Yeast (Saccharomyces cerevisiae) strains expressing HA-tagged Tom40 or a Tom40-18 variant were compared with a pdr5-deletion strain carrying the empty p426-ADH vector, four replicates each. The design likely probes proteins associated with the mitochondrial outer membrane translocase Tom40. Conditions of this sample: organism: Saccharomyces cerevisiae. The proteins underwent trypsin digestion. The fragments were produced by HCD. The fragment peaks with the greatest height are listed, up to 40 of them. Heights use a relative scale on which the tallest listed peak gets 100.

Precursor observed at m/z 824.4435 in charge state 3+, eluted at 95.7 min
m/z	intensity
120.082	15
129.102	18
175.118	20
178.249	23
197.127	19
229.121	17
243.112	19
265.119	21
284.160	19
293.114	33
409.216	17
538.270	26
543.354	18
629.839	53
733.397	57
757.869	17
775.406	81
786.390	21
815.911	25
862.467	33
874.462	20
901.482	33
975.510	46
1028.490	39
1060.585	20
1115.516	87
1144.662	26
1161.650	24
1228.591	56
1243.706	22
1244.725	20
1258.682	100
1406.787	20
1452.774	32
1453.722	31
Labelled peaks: 175.118 [y1 +R], 409.216 [y3 +YA], 538.270 [y4 +E], 786.390 [y6 +TF], 1028.490 [y8 +NQ], 1115.516 [y9 +S], 1228.591 [y10 +I], 543.354 [b5], 1144.662 [b12], 1243.706 [b13 +V], 120.082 [imm F]
Peptide: KITSIATSLGTAVISNQTFEYAR [highly likely, 90%]
Mods: none; Elemental formula: C109H179N29O36; Monoisotopic mass: 2470.3068 Da; Error: +0.8 ppm; Cleavages seen: 9 of 22; Observed mass: 2470.309 Da